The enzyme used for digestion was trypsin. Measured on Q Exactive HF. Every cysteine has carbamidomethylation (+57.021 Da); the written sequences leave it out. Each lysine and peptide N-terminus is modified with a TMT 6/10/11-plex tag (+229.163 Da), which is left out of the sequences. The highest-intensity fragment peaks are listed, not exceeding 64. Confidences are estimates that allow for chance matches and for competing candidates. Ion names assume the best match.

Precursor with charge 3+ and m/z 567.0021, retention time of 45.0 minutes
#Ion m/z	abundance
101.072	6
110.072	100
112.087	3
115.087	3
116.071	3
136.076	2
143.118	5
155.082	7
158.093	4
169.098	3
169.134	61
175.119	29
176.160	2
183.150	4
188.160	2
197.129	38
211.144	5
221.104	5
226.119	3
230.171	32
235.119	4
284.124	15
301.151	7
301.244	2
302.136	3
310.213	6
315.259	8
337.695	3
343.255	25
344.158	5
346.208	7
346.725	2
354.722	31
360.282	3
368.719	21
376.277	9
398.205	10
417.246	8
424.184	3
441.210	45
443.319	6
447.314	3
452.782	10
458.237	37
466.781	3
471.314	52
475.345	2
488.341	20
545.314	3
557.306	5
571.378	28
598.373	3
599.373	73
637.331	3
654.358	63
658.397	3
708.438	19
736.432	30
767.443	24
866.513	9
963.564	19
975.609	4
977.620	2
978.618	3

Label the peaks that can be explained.
  101.07 Q immonium
  110.07 H immonium
  112.09 R-NH3 immonium
  155.08 int PG
  158.09 y1-NH3
  169.13 int PV-CO
  175.12 y1
  183.15 int LP-CO
  197.13 int PV
  211.14 int LP
  230.17 tag ion
  235.12 int HP
  284.12 int PGE
  310.21 int PVL
  315.26 a1
  343.26 b1
  344.16 y3-NH3
  368.72 b4++
  417.25 b5++
  441.21 y4-NH3
  443.32 a2
  458.24 y4
  466.78 b6++
  471.31 b2
  557.31 y5
  571.38 a3
  599.37 b3
  637.33 y6-NH3
  654.36 y6
  708.44 a4
  736.43 b4
  767.44 y7
  866.51 y8
  963.56 y9

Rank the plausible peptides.
LQQHPVLPVPGER (99%)